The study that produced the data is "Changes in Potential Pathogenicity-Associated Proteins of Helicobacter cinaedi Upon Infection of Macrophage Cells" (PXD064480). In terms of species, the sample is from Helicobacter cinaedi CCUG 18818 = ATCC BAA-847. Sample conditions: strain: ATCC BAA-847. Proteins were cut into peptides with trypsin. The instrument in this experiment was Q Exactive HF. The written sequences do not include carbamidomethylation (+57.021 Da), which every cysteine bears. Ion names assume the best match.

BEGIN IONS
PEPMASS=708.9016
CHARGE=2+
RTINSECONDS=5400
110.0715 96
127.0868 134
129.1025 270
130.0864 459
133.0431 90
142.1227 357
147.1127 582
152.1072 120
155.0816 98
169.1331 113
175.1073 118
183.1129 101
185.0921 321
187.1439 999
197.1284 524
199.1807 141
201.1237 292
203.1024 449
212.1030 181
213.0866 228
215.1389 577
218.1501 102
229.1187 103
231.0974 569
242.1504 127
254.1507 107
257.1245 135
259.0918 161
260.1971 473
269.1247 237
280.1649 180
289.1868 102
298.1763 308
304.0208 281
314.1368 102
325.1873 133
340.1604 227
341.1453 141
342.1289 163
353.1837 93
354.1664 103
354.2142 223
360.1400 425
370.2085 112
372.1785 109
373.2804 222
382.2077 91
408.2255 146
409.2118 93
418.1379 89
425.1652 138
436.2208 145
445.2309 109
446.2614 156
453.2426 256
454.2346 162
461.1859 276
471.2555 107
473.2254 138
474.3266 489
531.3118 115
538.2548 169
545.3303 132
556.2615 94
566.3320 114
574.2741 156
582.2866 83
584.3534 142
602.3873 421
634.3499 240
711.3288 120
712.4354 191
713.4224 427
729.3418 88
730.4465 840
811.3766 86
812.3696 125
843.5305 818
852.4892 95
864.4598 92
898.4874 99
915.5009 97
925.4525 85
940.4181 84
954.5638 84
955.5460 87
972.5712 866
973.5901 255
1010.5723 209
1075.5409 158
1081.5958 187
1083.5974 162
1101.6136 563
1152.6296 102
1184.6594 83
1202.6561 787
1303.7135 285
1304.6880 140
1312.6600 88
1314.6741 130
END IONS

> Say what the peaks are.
{"y1": 147.11, "y2": 260.20, "y3": 373.28, "y4": 474.33, "y5": 602.39, "y6": 730.45, "y7": 843.53, "y8": 972.57, "y9": 1101.61, "y10": 1202.66, "y11": 1303.71, "b2": 215.14, "b4": 445.23, "b5": 574.27, "y1-H2O": 129.10, "y1-NH3": 130.09, "y6-H2O": 712.44, "y6-NH3": 713.42, "y8-H2O": 954.56, "y8-NH3": 955.55, "y9-H2O": 1083.60, "y10-H2O": 1184.66, "b2-H2O": 197.13, "b3-H2O": 298.18, "b5-H2O": 556.26, "a2": 187.14, "TT-CO internal": 175.11, "TT-H2O internal": 185.09, "TT internal": 203.10, "TE-H2O internal": 213.09, "TE internal": 231.10, "IQ internal": 242.15, "QQ internal": 257.12, "EE internal": 259.09, "TEE-H2O internal": 342.13, "EEI-H2O internal": 354.17, "TEE internal": 360.14, "IQQ internal": 370.21, "EEI internal": 372.18, "TTEE internal": 461.19, "IQQT internal": 471.26, "TEEI internal": 473.23}

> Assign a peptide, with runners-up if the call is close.
1. ITTEEIQQTLIK (0.99)